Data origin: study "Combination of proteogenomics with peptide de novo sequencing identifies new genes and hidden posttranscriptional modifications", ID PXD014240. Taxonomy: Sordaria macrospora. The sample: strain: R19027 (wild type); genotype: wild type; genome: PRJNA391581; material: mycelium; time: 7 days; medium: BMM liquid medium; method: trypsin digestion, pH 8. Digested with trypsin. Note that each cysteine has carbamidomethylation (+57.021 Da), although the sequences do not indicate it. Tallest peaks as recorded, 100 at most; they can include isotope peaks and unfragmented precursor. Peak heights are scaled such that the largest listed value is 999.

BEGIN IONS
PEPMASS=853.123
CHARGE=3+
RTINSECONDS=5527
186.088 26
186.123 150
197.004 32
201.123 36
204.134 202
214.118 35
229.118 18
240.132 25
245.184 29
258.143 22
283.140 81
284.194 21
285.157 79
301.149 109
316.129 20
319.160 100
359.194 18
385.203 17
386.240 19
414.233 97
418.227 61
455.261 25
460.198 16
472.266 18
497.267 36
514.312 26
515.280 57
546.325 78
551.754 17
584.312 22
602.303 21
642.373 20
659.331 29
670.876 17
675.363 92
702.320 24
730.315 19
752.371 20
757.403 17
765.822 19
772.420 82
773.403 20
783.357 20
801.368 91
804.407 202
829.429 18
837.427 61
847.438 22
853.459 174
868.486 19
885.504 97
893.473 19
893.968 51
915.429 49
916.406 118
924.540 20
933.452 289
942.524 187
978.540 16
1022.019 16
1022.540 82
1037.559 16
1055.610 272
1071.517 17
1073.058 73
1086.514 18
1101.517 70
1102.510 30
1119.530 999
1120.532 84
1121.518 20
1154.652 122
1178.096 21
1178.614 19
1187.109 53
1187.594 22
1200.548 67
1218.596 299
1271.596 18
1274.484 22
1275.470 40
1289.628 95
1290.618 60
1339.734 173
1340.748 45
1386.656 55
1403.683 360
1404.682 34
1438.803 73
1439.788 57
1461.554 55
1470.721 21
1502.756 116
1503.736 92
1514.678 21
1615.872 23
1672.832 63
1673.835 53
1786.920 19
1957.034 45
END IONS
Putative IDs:
1. GKDLTSGLLGLVNAVWEEEKVDGK, probability 0.99
Chemical formula: C113H185N29O38
Calculated monoisotopic mass: 2556.3435 Da
Intensity explained: 75%
Backbone bonds with an ion: 21 of 23
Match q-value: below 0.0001
Protein: Nap family protein (SMACR_02618, A0A8S9A0E1)
Location: 147-170
Protein's organism: Sordaria macrospora
Neutral mass: 2556.347 Da
Matched peaks: 186.088 int(NA) | 186.123 b2 | 201.123 int(DL-28) | 204.134 y2 | 214.118 int(VN) | 229.118 int(DL) | 258.143 b5^2+ | 283.140 b3-18 | 284.194 int(GLL) | 285.157 int(VNA) | 301.149 b3 | 316.129 int(WE) | 319.160 y3 | 359.194 int(LTSG) | 386.240 a4 | 414.233 b4 | 418.227 y4 | 497.267 b5-18 | 515.280 b5 | 546.325 y5 | 551.754 y9-17^2+ | 584.312 b6-18 | 602.303 b6 | 659.331 b7 | 675.363 y6 | 772.420 b8 | 804.407 y7 | 847.438 precursor-17^3+ | 868.486 b9-17 | 885.504 b9 | 893.473 y16^2+ | 915.429 y8-18 | 916.406 y8-17 | 933.452 y8 | 942.524 b10 | 978.540 y18^2+ | 1055.610 b11 | 1101.517 y9-18 | 1102.510 y9-18 isotope | 1119.530 y9 | 1120.532 y9 isotope | 1178.096 y22-17^2+ | 1218.596 y10 | 1289.628 y11 | 1339.734 b14 | 1340.748 b14 isotope | 1386.656 y12-17 | 1403.683 y12 | 1404.682 y12 isotope | 1438.803 b15 | 1502.756 y13 | 1672.832 y15 | 1673.835 y15 isotope